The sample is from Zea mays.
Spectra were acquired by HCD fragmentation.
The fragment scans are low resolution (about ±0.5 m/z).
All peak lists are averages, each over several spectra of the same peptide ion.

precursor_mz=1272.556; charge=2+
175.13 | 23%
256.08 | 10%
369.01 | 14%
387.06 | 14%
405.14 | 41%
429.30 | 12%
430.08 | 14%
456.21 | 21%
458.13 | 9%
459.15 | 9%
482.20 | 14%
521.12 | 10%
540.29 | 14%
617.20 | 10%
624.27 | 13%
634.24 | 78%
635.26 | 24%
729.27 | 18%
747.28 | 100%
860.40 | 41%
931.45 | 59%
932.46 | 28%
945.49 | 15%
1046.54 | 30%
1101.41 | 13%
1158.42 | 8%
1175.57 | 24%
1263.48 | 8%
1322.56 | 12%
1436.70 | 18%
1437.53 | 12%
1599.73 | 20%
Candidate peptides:
- GVADIDASTDYNM(+15.99)EDALLNDETR	0.99
Modifications: oxidation on M13; Chemical formula: C103H162N28O45S; Monoisotopic mass: 2543.0970 Da; Intensity explained: 84%; Bonds covered: 14 of 22
Assignments:
175.13 → y1
405.14 → y3
456.21 → b5
617.20 → y5-NH3
624.27 → b7-H2O
634.24 → y5
635.26 → y5 iso1
729.27 → b8
747.28 → y6
860.40 → y7
931.45 → y8
932.46 → y8 iso1
945.49 → b10
1046.54 → y9
1101.41 → y19^2+
1158.42 → y10-NH3
1175.57 → y10
1263.48 → precursor-H2O^2+
1322.56 → y11
1436.70 → y12
1437.53 → y12 iso1
1599.73 → y13